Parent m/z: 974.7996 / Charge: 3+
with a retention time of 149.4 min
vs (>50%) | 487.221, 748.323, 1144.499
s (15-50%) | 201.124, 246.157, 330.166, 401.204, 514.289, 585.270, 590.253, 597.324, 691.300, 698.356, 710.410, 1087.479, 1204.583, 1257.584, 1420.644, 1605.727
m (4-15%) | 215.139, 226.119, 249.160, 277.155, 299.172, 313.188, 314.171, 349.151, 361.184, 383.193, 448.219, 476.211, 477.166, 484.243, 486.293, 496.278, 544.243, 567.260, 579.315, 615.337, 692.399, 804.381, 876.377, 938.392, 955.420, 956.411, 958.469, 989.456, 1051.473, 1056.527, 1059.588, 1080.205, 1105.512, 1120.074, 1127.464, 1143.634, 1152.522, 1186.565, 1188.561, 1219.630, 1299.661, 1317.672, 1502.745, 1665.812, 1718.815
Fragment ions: 246.157 y2 +AR; 361.184 y3 +D; 476.211 y4 +D; 590.253 y5 +N; 691.300 y6 +T; 748.323 y7 +G; 876.377 y8 +Q; 487.221 y9++ +P; 1087.479 y10 +N; 544.243 y10++; 1144.499 y11 +G; 1257.584 y12 +L; 1420.644 y13 +Y; 1605.727 y15 +GQ; 1718.815 y16 +L; 201.124 b2 +SI; 330.166 b3 +E; 401.204 b4 +A; 514.289 b5 +L; 615.337 b6 +T; 958.469 b9 +LDD; 1105.512 b10 +M(ox); 1204.583 b11 +V; 1317.672 b12 +L; 1502.745 b14 +GQ; 1665.812 b15 +Y; 955.420 y9-H2O; 956.411 y9-NH3; 1127.464 y11-NH3; 383.193 b4-H2O; 496.278 b5-H2O; 597.324 b6-H2O; 710.410 b7-H2O; 1186.565 b11-H2O; 1299.661 b12-H2O; 486.293 a5; 215.139 internal LT; 226.119 internal PQ; 249.160 internal YL-CO; 277.155 internal YL; 299.172 internal LGQ; 314.171 internal IEA; 349.151 internal GQY; 448.219 internal YLGN; 477.166 internal DDM(ox)V
Putative peptide: SIEALTLDDM(ox)VLGQYLGNPQGTNDDAR
ID confidence: 0.99
Modifications: oxidation on M10
Chemical formula: C122H196N34O47S
Cleavages seen: 21 of 26
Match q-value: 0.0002
Protein match: Glucose-6-phosphate 1-dehydrogenase (G6pd, P12646)
Residues: 298-324
Organism: Drosophila melanogaster
Stretches of unproven order: S1-I2, L7-D9, G13-Q14, A26-R27

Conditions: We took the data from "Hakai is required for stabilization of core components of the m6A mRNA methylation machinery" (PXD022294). Source organism: Drosophila melanogaster. The sample: strain: S2R+; material: cells; silac mix: Hakai knockdown (heavy) vs lacZ control knockdown (light), forward. Digested with trypsin. MS/MS on Q Exactive Plus, fragmentation by HCD.